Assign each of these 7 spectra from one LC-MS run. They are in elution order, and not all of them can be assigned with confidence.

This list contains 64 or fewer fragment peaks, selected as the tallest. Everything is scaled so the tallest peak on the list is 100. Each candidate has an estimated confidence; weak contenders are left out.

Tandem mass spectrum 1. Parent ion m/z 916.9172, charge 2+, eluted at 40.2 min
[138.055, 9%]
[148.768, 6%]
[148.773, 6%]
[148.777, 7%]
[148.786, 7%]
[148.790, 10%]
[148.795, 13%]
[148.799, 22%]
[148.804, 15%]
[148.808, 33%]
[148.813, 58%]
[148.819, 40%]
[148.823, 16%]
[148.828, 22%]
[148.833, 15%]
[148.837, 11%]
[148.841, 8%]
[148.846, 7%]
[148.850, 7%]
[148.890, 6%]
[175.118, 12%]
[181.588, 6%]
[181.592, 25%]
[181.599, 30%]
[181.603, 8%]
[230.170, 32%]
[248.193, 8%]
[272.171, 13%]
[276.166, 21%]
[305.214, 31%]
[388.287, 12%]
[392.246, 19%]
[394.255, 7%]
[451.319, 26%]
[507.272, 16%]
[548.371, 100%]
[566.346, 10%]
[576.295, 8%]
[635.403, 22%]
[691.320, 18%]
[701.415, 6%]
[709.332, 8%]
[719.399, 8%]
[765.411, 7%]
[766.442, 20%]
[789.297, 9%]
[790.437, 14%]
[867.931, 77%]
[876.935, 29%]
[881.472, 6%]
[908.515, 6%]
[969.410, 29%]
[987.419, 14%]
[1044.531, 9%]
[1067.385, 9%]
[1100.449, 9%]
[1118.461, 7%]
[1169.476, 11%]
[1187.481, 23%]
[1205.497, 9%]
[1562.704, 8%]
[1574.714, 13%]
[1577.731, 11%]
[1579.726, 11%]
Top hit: [TMTpro]-SDS[Phospho]DYDMSPK[TMTpro] (0.99)
Source protein: 3',5'-cyclic-AMP phosphodiesterase 4A (Pde4a, O89084)
Protein positions: 145-154
Labelled peaks: 305.214 is tag ion, 392.246 is b1, 451.319 is y1, 507.272 is b2, 548.371 is y2, 576.295 is b3-98, 635.403 is y3, 691.320 is b4-98, 766.442 is y4, 789.297 is b4, 867.931 is prec-98^2+, 881.472 is y5, 969.410 is b6-98, 1044.531 is y6, 1067.385 is b6, 1100.449 is b7-98, 1187.481 is b8-98

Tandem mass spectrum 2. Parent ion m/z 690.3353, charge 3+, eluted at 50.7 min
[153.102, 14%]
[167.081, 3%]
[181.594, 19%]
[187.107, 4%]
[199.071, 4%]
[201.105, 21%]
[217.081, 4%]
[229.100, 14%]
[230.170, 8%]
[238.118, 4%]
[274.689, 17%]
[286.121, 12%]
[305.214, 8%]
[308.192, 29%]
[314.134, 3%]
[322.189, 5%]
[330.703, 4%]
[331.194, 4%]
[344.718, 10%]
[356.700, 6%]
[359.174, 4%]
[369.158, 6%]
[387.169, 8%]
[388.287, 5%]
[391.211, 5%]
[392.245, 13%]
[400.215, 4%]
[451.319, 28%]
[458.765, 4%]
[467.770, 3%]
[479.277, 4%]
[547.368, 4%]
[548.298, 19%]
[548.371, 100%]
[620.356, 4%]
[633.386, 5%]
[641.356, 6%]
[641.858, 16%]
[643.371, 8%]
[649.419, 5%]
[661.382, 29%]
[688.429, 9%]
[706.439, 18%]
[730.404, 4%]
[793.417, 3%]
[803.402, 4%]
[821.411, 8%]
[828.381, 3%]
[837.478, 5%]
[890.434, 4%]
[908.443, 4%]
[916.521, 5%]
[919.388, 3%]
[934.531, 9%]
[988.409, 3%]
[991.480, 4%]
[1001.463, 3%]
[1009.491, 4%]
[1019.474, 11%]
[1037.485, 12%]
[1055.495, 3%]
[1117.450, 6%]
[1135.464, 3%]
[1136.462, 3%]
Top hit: [TMTpro]-SSS[Phospho]LC[Carbamidomethyl]SEPMGTPK[TMTpro] (0.98)
Source protein: Leucine-rich repeat flightless-interacting protein 2 (Lrrfip2, A0A668KLE1)
Protein positions: 173-185
Labelled peaks: 199.071 is internal SE-18, 201.105 is internal PM-28, 217.081 is internal SE, 229.100 is internal PM, 274.689 is y2^2+, 286.121 is internal PMG, 305.214 is tag ion, 314.134 is internal SEP, 344.718 is y4-18^2+, 387.169 is internal PMGT, 392.245 is b1, 451.319 is y1, 458.765 is y6-18^2+, 467.770 is y6^2+, 479.277 is b2, 548.298 is b3-98, 548.371 is y2, 649.419 is y3, 661.382 is b4-98, 688.429 is y4-18, 706.439 is y4, 821.411 is b5-98, 837.478 is y5, 908.443 is b6-98, 916.521 is y6-18, 919.388 is b5, 934.531 is y6, 988.409 is b6-18, 1037.485 is b7-98, 1117.450 is b7-18, 1135.464 is b7, 1136.462 is b7 iso1

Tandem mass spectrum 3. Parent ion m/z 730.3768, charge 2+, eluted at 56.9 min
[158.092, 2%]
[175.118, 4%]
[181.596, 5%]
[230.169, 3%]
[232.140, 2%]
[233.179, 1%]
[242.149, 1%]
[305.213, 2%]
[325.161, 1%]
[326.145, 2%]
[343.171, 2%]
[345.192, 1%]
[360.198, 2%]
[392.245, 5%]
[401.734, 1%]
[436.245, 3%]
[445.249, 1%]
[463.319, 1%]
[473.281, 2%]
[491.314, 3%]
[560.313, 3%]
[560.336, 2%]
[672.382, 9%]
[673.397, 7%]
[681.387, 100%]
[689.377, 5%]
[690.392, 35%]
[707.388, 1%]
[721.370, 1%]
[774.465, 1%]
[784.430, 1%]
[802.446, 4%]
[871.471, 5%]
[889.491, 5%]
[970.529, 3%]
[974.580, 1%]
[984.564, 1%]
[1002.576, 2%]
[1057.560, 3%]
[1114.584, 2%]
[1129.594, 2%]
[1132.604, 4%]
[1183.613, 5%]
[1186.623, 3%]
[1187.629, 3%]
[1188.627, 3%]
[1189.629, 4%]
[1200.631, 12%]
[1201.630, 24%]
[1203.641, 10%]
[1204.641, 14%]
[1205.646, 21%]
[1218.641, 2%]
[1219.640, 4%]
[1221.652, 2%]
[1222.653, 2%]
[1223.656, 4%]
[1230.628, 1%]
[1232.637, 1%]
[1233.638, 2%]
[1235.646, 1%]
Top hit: [TMTpro]-SVS[Phospho]ELSLQGR (0.99)
Source protein: Ras-interacting protein 1 (Rasip1, Q3U0S6)
Protein positions: 320-329
Labelled peaks: 158.092 is y1-17, 175.118 is y1, 232.140 is y2, 242.149 is internal LQ, 305.213 is tag ion, 343.171 is y3-17, 360.198 is y3, 392.245 is b1, 463.319 is a2, 473.281 is y4, 491.314 is b2, 560.313 is y5, 560.336 is b3-98, 673.397 is y6, 681.387 is prec-98^2+, 689.377 is b4-98, 721.370 is prec-18^2+, 784.430 is y7-18, 802.446 is y7, 889.491 is b6-98, 970.529 is y9-98, 1002.576 is b7-98

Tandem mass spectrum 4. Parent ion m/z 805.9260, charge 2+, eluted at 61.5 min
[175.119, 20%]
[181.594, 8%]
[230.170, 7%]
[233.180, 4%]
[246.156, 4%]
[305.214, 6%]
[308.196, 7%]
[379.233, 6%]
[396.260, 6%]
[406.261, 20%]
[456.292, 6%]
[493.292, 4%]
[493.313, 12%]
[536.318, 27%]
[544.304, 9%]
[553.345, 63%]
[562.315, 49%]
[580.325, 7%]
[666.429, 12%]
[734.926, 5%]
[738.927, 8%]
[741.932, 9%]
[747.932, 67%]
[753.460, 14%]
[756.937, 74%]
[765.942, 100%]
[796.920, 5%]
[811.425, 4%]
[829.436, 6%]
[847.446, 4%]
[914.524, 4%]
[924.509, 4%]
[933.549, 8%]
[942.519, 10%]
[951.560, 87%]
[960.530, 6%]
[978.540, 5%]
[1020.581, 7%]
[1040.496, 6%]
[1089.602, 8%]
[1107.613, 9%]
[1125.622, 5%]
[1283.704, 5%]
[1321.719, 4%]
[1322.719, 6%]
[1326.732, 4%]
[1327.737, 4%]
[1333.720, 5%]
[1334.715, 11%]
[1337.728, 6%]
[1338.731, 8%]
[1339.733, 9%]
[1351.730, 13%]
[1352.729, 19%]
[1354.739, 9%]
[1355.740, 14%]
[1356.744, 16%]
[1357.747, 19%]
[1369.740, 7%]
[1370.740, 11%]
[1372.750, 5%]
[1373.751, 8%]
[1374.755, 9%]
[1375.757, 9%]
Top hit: [TMTpro]-TSS[Phospho]PTSLPPLAR (0.95)
Source protein: Eukaryotic translation initiation factor 4 gamma 3 (Eif4g3, Q80XI3)
Protein positions: 265-276
Labelled peaks: 175.119 is y1, 246.156 is y2, 305.214 is tag ion, 308.196 is internal LPP, 379.233 is internal PPLA, 406.261 is b1, 456.292 is y4, 493.292 is b2, 536.318 is y5-17, 553.345 is y5, 562.315 is b3-98, 666.429 is y6, 753.460 is y7, 756.937 is prec-98^2+, 796.920 is prec-18^2+, 847.446 is b6-98, 933.549 is y9-18, 951.560 is y9, 960.530 is b7-98, 1020.581 is y10-98, 1040.496 is b7-18, 1107.613 is y11-98

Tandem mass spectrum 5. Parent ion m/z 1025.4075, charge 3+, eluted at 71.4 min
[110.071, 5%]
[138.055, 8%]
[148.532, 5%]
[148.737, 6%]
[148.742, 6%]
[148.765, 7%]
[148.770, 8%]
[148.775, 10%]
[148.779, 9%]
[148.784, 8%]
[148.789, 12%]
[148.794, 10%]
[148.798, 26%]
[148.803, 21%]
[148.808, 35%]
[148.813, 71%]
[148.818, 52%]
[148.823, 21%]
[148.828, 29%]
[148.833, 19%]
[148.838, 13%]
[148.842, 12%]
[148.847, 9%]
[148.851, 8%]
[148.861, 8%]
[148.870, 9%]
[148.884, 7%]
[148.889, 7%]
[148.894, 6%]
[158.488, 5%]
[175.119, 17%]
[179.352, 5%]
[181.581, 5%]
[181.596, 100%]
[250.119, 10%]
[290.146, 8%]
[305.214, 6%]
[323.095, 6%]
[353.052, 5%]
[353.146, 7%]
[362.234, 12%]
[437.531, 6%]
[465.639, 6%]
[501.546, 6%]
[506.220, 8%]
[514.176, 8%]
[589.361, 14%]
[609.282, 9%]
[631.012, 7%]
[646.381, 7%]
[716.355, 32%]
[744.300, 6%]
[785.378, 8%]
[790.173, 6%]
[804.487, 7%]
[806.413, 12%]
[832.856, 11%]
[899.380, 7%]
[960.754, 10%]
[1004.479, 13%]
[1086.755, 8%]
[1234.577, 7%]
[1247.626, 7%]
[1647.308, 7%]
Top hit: [TMTpro]-GLNGC[Carbamidomethyl]ESPDADDY[Phospho]FEHS[Phospho]PLSEDR (0.50); [TMTpro]-GLNGC[Carbamidomethyl]ES[Phospho]PDADDYFEHS[Phospho]PLSEDR (0.40)
Source protein: Myocyte-specific enhancer factor 2A (Mef2a, Q60929)
Protein positions: 92-114
Labelled peaks, taking the likeliest candidate: 110.071 is imm H, 175.119 is y1, 290.146 is y2, 305.214 is tag ion, 362.234 is b1, 506.220 is y4, 589.361 is b3, 646.381 is b4, 716.355 is y6, 785.378 is y7-98, 806.413 is b5, 1004.479 is b7-18, 1234.577 is b9

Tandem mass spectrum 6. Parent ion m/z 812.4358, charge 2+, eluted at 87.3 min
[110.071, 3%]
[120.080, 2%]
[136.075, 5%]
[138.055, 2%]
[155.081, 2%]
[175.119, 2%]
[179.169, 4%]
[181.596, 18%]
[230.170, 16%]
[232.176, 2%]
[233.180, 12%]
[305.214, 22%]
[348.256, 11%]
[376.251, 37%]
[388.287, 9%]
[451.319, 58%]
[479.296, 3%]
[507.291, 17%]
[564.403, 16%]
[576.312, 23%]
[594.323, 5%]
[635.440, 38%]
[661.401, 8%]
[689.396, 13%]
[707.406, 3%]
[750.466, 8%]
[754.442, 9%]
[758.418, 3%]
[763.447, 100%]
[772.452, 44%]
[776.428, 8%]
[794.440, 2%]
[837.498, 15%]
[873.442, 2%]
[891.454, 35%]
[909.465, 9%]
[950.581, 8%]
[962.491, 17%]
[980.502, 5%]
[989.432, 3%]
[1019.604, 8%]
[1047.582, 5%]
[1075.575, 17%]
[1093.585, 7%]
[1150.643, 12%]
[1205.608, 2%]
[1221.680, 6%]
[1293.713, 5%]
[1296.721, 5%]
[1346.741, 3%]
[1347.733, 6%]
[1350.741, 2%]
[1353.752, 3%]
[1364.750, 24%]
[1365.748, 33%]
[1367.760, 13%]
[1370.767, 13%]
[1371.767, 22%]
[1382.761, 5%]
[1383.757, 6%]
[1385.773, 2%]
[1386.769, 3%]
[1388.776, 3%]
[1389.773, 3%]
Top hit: [TMTpro]-AMS[Phospho]LSDALK[TMTpro] (0.95)
Source protein: Perilipin-1 (Plin1, Q8CGN5)
Protein positions: 382-390
Labelled peaks: 305.214 is tag ion, 348.256 is a1, 376.251 is b1, 451.319 is y1, 479.296 is a2, 507.291 is b2, 564.403 is y2, 576.312 is b3-98, 635.440 is y3, 689.396 is b4-98, 750.466 is y4, 763.447 is prec-98^2+, 776.428 is b5-98, 837.498 is y5, 891.454 is b6-98, 950.581 is y6, 962.491 is b7-98, 989.432 is b6, 1019.604 is y7-98, 1075.575 is b8-98, 1150.643 is y8-98

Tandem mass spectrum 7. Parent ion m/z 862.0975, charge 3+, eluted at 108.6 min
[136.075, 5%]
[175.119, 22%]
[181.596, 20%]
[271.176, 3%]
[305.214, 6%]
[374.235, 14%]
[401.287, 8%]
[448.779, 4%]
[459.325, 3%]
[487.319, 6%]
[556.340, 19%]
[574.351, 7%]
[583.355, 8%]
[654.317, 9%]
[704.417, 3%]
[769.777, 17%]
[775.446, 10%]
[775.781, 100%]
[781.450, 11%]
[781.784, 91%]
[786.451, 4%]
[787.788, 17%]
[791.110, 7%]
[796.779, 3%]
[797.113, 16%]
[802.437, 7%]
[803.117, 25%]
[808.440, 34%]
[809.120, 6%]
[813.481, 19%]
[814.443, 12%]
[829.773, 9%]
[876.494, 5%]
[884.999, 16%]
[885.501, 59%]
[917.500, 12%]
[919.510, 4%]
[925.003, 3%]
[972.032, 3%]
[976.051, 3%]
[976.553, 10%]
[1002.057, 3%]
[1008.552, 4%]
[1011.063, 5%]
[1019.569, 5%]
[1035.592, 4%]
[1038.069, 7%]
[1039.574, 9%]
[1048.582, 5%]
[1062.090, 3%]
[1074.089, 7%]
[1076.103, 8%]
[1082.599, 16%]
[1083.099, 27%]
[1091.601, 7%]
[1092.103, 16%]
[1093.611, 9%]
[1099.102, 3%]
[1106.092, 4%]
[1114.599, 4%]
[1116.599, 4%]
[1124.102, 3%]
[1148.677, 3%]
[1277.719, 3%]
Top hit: [TMTpro]-S[Phospho]LSPTY[Phospho]IELM[Oxidation]RPVSELIR (0.55); [TMTpro]-S[Phospho]LSPT[Phospho]YIELM[Oxidation]RPVSELIR (0.15); [TMTpro]-S[Phospho]LS[Phospho]PTYIELM[Oxidation]RPVSELIR (0.10)
Source protein: Titin (Ttn, A2ASS6)
Protein positions: 34063-34080
Labelled peaks, taking the likeliest candidate: 136.075 is imm Y, 175.119 is y1, 271.176 is y2-17, 305.214 is tag ion, 401.287 is y3, 487.319 is b2-98, 574.351 is b3-98, 654.317 is b3-18, 813.481 is y7, 1116.599 is y9

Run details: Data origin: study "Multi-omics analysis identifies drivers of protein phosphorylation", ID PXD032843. The biological material was derived from Mus musculus. The sample: strain: Collaborative Cross strains (mixed in multiplex); material: heart; treatment: fasted 6 hours; extract: Fe-NTA phosphopeptide enrichment; multiplexed samples: male and female mice of 58 Collaborative Cross strains plus pooled reference. Protease for the digest: trypsin. Fragmentation type: HCD.